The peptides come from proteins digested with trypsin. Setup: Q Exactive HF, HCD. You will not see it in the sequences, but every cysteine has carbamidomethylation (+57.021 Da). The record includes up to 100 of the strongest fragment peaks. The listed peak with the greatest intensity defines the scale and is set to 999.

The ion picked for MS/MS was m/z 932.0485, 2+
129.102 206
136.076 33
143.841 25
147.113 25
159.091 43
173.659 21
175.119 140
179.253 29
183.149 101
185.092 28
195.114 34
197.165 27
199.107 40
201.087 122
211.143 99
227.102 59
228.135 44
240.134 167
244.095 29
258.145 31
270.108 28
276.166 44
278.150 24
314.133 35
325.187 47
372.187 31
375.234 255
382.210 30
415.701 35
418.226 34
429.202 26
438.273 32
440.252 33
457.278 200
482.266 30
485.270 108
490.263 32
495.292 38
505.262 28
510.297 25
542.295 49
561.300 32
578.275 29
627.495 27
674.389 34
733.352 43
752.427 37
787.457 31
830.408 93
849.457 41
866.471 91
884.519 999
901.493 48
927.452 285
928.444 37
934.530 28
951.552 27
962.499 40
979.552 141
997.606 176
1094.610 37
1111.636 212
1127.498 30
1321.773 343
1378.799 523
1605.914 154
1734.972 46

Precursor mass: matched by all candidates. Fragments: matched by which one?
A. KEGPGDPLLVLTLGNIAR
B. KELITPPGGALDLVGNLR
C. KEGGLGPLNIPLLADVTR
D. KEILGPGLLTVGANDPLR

Answer: C
Ion types: b and y; matched: 4 for A, 4 for B, 21 for C and 4 for D.

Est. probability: 90%
Identified fragments:
175.119: y1
183.149: internal PL-CO
211.143: internal PL
228.135: internal LN
240.134: b2-H2O
244.095: internal EGG
258.145: b2
276.166: y2
325.187: internal PLN
372.187: b4
375.234: y3
382.210: internal GPLN
438.273: internal PLNI
457.278: a5
485.270: b5
490.263: y4
542.295: b6
561.300: y5
674.389: y6
752.427: b8
787.457: y7
849.457: b9-NH3
866.471: b9
884.519: y8
979.552: b10
997.606: y9
1094.610: y10-NH3
1111.636: y10
1321.773: y12
1378.799: y13
1605.914: y16
1734.972: y17